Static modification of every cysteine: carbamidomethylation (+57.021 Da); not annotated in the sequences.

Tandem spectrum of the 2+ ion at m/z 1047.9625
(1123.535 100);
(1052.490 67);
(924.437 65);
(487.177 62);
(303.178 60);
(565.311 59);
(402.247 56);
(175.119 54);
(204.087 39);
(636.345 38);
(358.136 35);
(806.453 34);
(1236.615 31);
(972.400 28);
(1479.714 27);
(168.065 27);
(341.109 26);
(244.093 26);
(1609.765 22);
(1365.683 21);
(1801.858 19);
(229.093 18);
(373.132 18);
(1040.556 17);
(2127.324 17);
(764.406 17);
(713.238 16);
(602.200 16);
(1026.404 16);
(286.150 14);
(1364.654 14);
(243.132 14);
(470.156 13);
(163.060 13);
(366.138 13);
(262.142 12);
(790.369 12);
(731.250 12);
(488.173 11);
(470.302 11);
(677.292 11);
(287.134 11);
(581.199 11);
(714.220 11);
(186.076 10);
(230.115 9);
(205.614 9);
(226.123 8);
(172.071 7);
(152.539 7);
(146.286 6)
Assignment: (+42.01)-SGGNEEDQLAQCQAYVQR
Chance of being right: 0.99
Mods: acetylation on the N-terminus
Calculated mass: 2093.9072 Da
Error: +1.5 ppm
Cleavages seen: 15 of 17
Fragment assignments:
172.07  internal GN
175.12  y_1
229.09  internal GGN
244.09  b_3
286.15  y_2-NH3
303.18  y_2
341.11  b_4-NH3
358.14  b_4
402.25  y_3
470.16  b_5-NH3
487.18  b_5
565.31  y_4
636.35  y_5
713.24  b_7-H2O
714.22  b_7-NH3
731.25  b_7
764.41  y_6
924.44  y_7
972.40  b_9
1026.40  b_10-NH3
1052.49  y_8
1123.54  y_9
1236.62  y_10
1479.71  y_12

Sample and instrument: The proteins underwent trypsin digestion. The fragmentation method was HCD.